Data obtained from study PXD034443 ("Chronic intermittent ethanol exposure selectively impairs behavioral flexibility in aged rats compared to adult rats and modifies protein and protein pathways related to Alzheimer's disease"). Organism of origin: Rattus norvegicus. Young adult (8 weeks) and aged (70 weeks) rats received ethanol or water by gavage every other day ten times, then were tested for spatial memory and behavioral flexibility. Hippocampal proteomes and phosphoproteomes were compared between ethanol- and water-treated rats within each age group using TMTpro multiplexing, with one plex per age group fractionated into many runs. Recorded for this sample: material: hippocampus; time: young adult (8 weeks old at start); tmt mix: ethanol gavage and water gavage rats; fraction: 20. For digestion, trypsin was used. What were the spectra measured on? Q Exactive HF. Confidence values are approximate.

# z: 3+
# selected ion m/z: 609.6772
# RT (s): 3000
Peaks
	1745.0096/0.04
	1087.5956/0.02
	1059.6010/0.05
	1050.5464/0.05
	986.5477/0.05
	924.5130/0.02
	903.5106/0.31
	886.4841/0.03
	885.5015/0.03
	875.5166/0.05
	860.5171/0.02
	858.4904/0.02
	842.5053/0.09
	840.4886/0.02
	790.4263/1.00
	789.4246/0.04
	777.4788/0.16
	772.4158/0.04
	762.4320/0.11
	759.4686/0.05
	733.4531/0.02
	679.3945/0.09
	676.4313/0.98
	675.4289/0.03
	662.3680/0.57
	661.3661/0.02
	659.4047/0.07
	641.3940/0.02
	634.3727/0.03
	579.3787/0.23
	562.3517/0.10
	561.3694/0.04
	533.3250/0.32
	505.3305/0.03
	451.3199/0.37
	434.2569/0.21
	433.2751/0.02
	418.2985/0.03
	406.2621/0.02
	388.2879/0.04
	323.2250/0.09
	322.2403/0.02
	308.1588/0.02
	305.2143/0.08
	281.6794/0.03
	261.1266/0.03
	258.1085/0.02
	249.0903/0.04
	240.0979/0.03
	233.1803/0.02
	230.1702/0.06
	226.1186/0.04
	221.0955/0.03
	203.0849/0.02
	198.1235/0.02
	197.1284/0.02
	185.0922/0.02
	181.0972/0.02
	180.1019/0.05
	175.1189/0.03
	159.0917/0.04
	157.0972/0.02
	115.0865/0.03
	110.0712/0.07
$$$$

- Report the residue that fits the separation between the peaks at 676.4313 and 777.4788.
  For a gap of 101.0475, the match is threonine (T), with residue mass 101.0477.

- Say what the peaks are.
    198.12 PQ-CO internal
  221.10 M(ox)T-CO internal
  226.12 PQ internal
  240.10 EQ-H2O internal
  249.09 M(ox)T internal
  258.11 EQ internal
  261.13 LM(ox) internal
  281.68 y(2)-NH3++
  305.21 intact tag
  406.26 a(1)+
  434.26 b(1)+
  451.32 y(1)+
  505.33 a(2)+
  533.33 b(2)+
  561.37 y(2)-H2O+
  562.35 y(2)-NH3+
  579.38 y(2)+
  634.37 a(3)+
  659.40 y(3)-NH3+
  662.37 b(3)+
  676.43 y(3)+
  759.47 y(4)-H2O+
  762.43 a(4)+
  772.42 b(4)-H2O+
  777.48 y(4)+
  790.43 b(4)+
  860.52 y(5)-CH4SO+
  875.52 a(5)+
  885.50 b(5)-H2O+
  886.48 b(5)-NH3+
  903.51 b(5)+
  924.51 y(5)+
  986.55 b(6)-CH4SO+
  1050.55 b(6)+
  1087.60 b(7)-CH4SO+

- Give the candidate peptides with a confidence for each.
  1. (tmtpro)-EVEQLM(ox)TPQK(tmtpro) (99%)

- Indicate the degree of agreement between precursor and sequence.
  theoretical_mz=609.6774; error=-0.4 ppm.

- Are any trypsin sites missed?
  No.

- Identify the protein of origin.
  Fatty-acid amide hydrolase 1 (Faah, P97612), residues 567 to 576.